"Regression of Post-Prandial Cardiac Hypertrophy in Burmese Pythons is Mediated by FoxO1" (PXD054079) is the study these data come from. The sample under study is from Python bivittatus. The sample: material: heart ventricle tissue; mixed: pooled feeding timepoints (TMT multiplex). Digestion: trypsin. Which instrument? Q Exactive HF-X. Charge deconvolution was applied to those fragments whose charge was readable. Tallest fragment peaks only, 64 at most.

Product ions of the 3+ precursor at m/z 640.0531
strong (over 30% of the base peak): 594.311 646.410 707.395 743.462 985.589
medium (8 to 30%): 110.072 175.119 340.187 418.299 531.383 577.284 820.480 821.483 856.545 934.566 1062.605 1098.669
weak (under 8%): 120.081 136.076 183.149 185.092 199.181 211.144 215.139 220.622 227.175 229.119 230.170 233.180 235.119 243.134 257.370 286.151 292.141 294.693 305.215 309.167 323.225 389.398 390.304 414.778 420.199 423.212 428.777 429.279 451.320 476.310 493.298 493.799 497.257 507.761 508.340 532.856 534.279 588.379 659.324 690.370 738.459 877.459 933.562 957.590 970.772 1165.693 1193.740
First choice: (tmtpro)-LLDPLELIIPGHQR
Match confidence: very strong
Other contenders: none
Modifications: a TMTpro tag on the N-terminus
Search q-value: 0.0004
Stretches of unproven order: H12-Q13
Fragment assignments:
ion	m/z
b3	646.410
y5	594.311
b4	743.462
b6	985.589
y6	707.395
int. PLE	340.187
b5	856.545
b1	418.299
y9	1062.605
y7	820.480
y5-NH3	577.284
b7	1098.669
Imm-H	110.072
y1	175.119
b2	531.383
y8+i	934.566
y8	933.562
b8-H2O	1193.740
int. PL	211.144
int. PL-CO	183.149
y4	497.257
intact tag	305.215
int. LI-CO	199.181
a1	390.304
int. LE	243.134
int. PGH	292.141
a6	957.590
int. LI	227.175
int. LD	229.119
y3^2	220.622
int. LE-CO	215.139
y6-NH3	690.370
y2-NH3	286.151
int. PGHQ	420.199
y3-NH3	423.212